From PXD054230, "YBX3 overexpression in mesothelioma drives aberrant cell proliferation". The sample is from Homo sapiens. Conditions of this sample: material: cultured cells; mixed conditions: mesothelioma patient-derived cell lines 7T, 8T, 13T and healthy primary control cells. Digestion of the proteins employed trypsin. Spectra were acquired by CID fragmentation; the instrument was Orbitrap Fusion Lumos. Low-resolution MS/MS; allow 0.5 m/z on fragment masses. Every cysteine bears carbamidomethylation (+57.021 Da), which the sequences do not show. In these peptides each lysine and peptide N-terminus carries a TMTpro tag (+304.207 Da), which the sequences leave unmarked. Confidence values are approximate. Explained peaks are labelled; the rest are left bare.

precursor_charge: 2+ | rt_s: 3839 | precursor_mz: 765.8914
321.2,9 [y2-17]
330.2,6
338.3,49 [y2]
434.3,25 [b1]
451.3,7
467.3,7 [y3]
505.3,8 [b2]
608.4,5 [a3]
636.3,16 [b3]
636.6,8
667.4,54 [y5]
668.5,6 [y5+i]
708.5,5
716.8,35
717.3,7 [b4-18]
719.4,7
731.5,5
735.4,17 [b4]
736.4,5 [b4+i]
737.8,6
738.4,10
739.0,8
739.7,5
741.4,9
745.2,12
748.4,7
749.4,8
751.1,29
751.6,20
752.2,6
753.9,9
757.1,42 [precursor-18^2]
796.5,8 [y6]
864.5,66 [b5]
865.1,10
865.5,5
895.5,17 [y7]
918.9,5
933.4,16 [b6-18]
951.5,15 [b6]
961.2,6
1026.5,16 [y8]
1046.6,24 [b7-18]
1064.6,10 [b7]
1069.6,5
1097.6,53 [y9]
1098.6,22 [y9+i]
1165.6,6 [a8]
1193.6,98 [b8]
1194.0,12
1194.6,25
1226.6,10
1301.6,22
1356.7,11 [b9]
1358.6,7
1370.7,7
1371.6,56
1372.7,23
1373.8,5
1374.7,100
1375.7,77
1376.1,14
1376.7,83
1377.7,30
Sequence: EAMVESIEYR - 99%
Modified residues: only the fixed ones
Elemental formula: C60[13C]7H108N14[15N]2O22S
Mass error: -2.5 ppm
Cleavages seen: 9 of 9
From protein: Cytosolic phospholipase A2 (PLA2G4A, P47712)
Taxon: Homo sapiens
Measured neutral mass: 1529.768 Da
Residues whose order the peaks leave open: none